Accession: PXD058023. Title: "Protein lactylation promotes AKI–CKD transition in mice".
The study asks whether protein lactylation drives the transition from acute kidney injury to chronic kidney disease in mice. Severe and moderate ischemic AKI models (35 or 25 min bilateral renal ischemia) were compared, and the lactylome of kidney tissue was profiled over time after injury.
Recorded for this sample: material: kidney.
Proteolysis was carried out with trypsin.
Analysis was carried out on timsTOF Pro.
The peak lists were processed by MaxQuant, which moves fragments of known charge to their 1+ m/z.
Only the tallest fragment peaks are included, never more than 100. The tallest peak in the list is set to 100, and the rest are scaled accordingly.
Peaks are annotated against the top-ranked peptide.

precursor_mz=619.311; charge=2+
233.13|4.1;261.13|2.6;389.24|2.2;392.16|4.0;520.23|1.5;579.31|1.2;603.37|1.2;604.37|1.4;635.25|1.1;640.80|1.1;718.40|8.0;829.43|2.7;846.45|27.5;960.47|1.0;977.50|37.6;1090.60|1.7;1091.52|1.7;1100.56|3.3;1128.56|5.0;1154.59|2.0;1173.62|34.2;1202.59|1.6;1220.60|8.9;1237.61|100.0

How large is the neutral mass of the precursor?
Computed: 1236.607 Da. Method: (m/z − 1.00728) × 2.

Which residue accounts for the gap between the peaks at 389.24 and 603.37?
The difference is 214.13, which corresponds to lysine (K) with hydroxyisobutyrylation, residue mass 214.13.

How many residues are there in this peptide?
Peptide length = 9 residues.

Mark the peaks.
y_3+ +LEK at 389.24, y_4+ +K(hib) at 603.37, y_5+ +D at 718.40, y_6+ +Q at 846.45, y_7+ +M at 977.50, y_8+ +I at 1090.60, b_2+ +M(ox)I at 261.13, b_3+ +M at 392.16, b_4+ +Q at 520.23, b_5+ +D at 635.25, b_8+ +K(hib)LE at 1091.52, y_6-NH3+ at 829.43, y_7-NH3+ at 960.47, a_2+ at 233.13, prec+ at 1237.61

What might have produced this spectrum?
1. M(ox)IMQDK(hib)LEK | 90%

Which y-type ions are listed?
y3, y4, y5, y6, y7 and y8.

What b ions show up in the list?
b2, b3, b4, b5 and b8.

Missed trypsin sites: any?
No site was missed.